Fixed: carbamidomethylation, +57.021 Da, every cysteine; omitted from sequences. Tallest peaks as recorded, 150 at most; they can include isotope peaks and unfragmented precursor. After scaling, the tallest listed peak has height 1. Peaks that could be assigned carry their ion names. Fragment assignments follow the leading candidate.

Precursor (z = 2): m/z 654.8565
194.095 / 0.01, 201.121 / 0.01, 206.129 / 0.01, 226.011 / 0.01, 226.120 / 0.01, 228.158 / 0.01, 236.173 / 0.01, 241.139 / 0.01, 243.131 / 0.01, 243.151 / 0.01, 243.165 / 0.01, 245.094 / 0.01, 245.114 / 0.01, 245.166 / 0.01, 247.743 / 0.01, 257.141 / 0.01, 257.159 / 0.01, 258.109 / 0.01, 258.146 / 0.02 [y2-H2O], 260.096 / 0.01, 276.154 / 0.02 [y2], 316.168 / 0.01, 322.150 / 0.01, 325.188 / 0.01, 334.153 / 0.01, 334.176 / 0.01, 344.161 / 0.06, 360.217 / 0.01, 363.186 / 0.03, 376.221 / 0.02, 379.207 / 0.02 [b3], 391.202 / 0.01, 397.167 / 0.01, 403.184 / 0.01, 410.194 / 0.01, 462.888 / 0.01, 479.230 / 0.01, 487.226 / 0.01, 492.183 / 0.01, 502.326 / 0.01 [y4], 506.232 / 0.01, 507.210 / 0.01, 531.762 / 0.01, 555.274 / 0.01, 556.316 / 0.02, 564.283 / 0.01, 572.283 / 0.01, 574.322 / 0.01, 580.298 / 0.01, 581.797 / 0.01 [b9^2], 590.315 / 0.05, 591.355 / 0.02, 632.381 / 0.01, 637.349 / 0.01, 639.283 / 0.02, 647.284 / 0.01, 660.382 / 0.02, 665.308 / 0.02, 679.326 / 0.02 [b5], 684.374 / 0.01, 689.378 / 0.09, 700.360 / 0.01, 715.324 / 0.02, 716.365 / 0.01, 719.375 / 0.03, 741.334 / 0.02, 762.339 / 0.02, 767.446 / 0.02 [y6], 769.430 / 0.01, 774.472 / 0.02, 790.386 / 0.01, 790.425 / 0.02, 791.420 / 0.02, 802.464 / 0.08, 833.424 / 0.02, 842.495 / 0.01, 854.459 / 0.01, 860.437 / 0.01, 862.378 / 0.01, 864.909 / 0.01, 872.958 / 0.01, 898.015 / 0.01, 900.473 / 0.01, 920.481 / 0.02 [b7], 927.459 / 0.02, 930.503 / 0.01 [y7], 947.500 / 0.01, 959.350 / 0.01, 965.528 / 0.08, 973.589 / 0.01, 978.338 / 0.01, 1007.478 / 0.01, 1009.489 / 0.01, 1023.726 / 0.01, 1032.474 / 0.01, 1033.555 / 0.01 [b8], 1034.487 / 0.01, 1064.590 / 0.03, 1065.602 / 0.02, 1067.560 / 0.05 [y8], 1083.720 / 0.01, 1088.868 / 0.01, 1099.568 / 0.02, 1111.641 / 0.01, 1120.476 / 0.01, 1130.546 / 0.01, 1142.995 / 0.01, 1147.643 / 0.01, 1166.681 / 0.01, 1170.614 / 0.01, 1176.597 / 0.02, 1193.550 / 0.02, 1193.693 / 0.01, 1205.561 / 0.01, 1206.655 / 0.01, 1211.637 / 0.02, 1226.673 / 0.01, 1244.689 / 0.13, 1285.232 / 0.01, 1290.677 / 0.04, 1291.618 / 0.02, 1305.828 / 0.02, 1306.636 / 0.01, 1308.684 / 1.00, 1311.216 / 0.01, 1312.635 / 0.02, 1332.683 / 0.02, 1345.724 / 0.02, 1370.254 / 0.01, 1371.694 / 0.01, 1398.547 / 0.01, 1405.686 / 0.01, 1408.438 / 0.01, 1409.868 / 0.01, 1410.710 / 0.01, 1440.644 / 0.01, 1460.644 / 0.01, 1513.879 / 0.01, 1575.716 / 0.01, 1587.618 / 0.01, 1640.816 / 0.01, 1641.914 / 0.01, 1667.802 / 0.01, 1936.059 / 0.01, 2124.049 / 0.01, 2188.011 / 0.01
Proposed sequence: LQHYHQLLEK [probable]
Modifications: none
Elemental formula: C60H93N17O16
Error: -0.1 ppm
Bonds covered: 8 of 9
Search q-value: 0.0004
Observed mass: 1307.698 Da
Termini: one end was not made by the enzyme

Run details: The sample derives from Mus musculus. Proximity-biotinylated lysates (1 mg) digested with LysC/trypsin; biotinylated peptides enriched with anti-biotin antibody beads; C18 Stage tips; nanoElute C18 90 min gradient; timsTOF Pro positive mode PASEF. Conditions of this sample: treatment: proximity-dependent biotinylation of Lima1 interactors; extract: anti-biotin antibody enrichment of biotinylated peptides. Protein digestion was performed with trypsin. What were the spectra measured on? timsTOF Pro. Fragment peaks have been charge-reduced to 1+ wherever their charge could be determined.